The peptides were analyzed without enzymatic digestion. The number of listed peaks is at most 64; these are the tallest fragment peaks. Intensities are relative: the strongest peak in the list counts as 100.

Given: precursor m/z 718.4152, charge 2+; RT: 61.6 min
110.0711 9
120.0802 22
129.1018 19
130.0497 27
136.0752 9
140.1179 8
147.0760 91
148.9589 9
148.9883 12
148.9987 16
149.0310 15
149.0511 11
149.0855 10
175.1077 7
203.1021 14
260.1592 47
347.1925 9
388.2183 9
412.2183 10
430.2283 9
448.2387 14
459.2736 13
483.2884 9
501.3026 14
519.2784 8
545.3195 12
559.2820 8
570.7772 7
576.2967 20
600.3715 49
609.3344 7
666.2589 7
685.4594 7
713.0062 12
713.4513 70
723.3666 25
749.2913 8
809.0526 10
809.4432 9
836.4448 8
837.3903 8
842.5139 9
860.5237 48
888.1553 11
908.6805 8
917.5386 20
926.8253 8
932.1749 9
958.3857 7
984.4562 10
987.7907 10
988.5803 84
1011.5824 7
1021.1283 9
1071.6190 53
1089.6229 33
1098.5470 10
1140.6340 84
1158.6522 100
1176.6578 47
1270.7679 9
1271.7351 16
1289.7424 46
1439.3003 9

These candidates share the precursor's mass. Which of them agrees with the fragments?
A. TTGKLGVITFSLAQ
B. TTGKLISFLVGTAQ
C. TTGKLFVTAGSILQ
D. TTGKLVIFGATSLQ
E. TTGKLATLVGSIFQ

D, which is TTGKLVIFGATSLQ.

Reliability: almost certain
Annotated peaks:
120.08,immonium F
130.05,y1-NH3
147.08,y1
175.11,a2
203.10,b2
260.16,y2
347.19,y3
388.22,b4
430.23,y4-H2O
448.24,y4
459.27,b9^2
483.29,b5-H2O
501.30,b5
519.28,y5
545.32,b11^2
576.30,y6
600.37,b6
685.46,a7
713.45,b7
723.37,y7
836.44,y8
842.51,b8-H2O
860.52,b8
917.54,b9
988.58,b10
1071.62,b11-H2O
1089.62,b11
1158.65,b12-H2O
1176.66,b12
1271.74,b13-H2O
1289.74,b13